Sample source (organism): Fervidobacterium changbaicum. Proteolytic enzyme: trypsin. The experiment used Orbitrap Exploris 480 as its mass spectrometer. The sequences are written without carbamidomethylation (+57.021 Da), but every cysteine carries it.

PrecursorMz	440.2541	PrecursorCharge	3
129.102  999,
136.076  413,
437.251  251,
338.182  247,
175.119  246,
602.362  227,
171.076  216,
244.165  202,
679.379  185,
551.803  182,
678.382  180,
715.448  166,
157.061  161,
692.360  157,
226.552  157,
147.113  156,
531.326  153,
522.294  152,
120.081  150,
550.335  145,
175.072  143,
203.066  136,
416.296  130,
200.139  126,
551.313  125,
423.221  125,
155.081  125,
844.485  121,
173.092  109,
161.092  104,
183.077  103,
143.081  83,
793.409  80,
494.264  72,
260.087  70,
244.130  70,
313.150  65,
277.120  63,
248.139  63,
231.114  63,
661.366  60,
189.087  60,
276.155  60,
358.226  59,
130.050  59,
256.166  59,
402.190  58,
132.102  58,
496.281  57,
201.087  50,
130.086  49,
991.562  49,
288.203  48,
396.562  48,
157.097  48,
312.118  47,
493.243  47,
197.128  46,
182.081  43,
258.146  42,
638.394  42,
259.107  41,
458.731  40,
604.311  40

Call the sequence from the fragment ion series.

Precursor at m/z 440.2541 and 3+, hence neutral mass 1317.740 Da.

Start at 19.018 (water plus a proton) and follow the y series from the C-terminus:
y1 175.119: +156.101 = R
y2 288.203: +113.084 = L/I
y3 416.296: +128.093 = K
y4 531.326: +115.030 = D
y5 602.362: +71.036 = A
y6 715.448: +113.086 = L/I
y7 844.485: +129.037 = E
y8 991.562: +147.077 = F
From the last y ion up to MH+: 327.19 = a gap of unknown composition

The b series goes from the N-terminus, and its starting value is a proton (1.007):
b2 200.139: +199.132 = maybe A + K; order not shown
b 604.311: +404.172 = a gap of unknown composition

Given the precursor mass, the b ion at 200.139 and the y ion at 991.562 break bonds that are 128.05 apart: Q

The steps fix (199.132 Da)QFELADKLR, where a mass stands for residues that they leave open. Each L may be isoleucine.

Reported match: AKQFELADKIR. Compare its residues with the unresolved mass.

199.132 = AK (calculated 199.132)
Total: 1317.740 Da calculated, 1317.740 Da from the precursor.

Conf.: very high, 99%
Explained peaks:
175.119: y1+
288.203: y2+
416.296: y3+
531.326: y4+
602.362: y5+
715.448: y6+
358.226: y6++
844.485: y7+
991.562: y8+
496.281: y8++
200.139: b2+
604.311: b5+
551.313: y9-H2O++
551.803: y9-NH3++
120.081: F immonium
Apparently also in the isolation window: SDGVVFEK/2 at m/z 440.72, with y1+ 147.113, b2+ 203.066, b3+ 260.087, y2+ 276.155, y3+ 423.221, y4+ 522.294, y6+ 678.382, y7+ 793.409